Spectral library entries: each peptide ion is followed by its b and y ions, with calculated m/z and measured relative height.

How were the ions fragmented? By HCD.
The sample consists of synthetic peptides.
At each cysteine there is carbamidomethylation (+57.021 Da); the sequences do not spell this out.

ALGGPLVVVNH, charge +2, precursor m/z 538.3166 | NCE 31
m_z = 156.077 rel_int = 1000 assignment = y1
m_z = 185.128 rel_int = 410 assignment = b2
m_z = 242.150 rel_int = 90 assignment = b3
m_z = 270.120 rel_int = 230 assignment = y2
m_z = 299.171 rel_int = 80 assignment = b4
m_z = 369.188 rel_int = 230 assignment = y3
m_z = 389.235 rel_int = 350 assignment = y7++
m_z = 417.745 rel_int = 40 assignment = y8++
m_z = 468.257 rel_int = 420 assignment = y4
m_z = 502.798 rel_int = 30 assignment = y10++
m_z = 567.325 rel_int = 290 assignment = y5
m_z = 608.377 rel_int = 40 assignment = b7
m_z = 680.409 rel_int = 80 assignment = y6
m_z = 707.445 rel_int = 20 assignment = b8
m_z = 777.462 rel_int = 240 assignment = y7
m_z = 834.483 rel_int = 90 assignment = y8
m_z = 891.505 rel_int = 620 assignment = y9

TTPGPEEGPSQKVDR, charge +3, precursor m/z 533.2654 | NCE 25
m_z = 203.103 rel_int = 170 assignment = b2
m_z = 443.741 rel_int = 38 assignment = y8++
m_z = 621.310 rel_int = 132 assignment = y11++
m_z = 649.820 rel_int = 151 assignment = y12++
m_z = 698.347 rel_int = 1000 assignment = y13++
m_z = 886.474 rel_int = 19 assignment = y8

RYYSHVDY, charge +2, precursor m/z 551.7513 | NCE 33
m_z = 182.081 rel_int = 130 assignment = y1
m_z = 297.108 rel_int = 170 assignment = y2
m_z = 320.172 rel_int = 20 assignment = b2
m_z = 354.167 rel_int = 1000 assignment = b5++
m_z = 396.177 rel_int = 20 assignment = y3
m_z = 403.701 rel_int = 140 assignment = b6++
m_z = 461.214 rel_int = 940 assignment = b7++
m_z = 483.235 rel_int = 80 assignment = b3
m_z = 533.235 rel_int = 20 assignment = y4
m_z = 570.267 rel_int = 660 assignment = b4
m_z = 707.326 rel_int = 950 assignment = b5
m_z = 806.394 rel_int = 70 assignment = b6
m_z = 921.421 rel_int = 40 assignment = b7

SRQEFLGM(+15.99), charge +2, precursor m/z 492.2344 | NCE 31
m_z = 166.053 rel_int = 700 assignment = y1
m_z = 223.075 rel_int = 1000 assignment = y2
m_z = 244.140 rel_int = 70 assignment = b2
m_z = 336.159 rel_int = 110 assignment = y3
m_z = 372.199 rel_int = 40 assignment = b3
m_z = 483.227 rel_int = 30 assignment = y4
m_z = 501.242 rel_int = 470 assignment = b4
m_z = 648.310 rel_int = 700 assignment = b5
m_z = 761.394 rel_int = 800 assignment = b6
m_z = 818.416 rel_int = 490 assignment = b7

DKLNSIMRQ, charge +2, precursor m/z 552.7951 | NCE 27
m_z = 147.076 rel_int = 1000 assignment = y1
m_z = 244.129 rel_int = 196 assignment = b2
m_z = 303.178 rel_int = 65 assignment = y2
m_z = 357.213 rel_int = 130 assignment = b3
m_z = 434.218 rel_int = 87 assignment = y3
m_z = 479.761 rel_int = 174 assignment = b8++
m_z = 495.282 rel_int = 152 assignment = y8++
m_z = 634.334 rel_int = 174 assignment = y5
m_z = 748.377 rel_int = 348 assignment = y6
m_z = 861.461 rel_int = 283 assignment = y7